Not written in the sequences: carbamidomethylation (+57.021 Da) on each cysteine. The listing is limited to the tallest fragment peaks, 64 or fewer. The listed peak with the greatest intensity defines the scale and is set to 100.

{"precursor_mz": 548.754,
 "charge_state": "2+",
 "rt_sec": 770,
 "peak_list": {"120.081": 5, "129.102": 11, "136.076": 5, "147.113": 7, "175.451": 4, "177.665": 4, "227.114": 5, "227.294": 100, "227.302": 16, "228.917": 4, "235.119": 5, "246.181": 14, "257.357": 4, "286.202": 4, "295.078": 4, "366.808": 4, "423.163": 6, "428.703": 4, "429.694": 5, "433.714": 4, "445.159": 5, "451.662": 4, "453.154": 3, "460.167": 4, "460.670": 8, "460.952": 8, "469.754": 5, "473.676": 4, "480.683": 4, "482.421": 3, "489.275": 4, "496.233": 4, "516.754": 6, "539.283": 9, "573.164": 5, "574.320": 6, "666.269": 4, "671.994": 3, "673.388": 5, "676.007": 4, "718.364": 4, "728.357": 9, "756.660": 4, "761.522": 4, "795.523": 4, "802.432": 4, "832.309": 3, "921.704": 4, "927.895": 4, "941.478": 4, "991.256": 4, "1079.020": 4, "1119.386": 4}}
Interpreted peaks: {"147.113": "y1+ +K", "246.181": "y2+ +V", "574.320": "y6+", "673.388": "y7+ +V", "802.432": "y8+ +E", "295.078": "b2+ +M(ox)M(ox)", "129.102": "y1-H2O+", "516.754": "p-CH4SO++"}
Top candidate: M(ox)M(ox)EVAAADVK, probability 0.90
Modified residues: oxidation on M1 and oxidation on M2
Chemical formula: C44H77N11O17S2
Monoisotopic mass: 1095.4940 Da
Source protein: Cytosolic non-specific dipeptidase (CNDP2, Q96KP4)
Residues: 44-53
Precursor neutral mass: 1095.493 Da
Order not fixed by the main ion series: A5-D8

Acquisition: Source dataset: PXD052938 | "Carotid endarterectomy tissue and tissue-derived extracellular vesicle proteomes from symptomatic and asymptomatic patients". The sample comes from Homo sapiens. Carotid endarterectomy specimens from symptomatic and asymptomatic patients were dissected into the maximally diseased plaque zone and adjacent marginal zones. Extracellular vesicles were isolated from each region and profiled by label-free proteomics alongside a subset of intact tissues. The aim is to see how the plaque vesicle proteome differs by symptom status and tissue region. The digesting enzyme was trypsin. Run on Orbitrap Exploris 480, fragmented with HCD.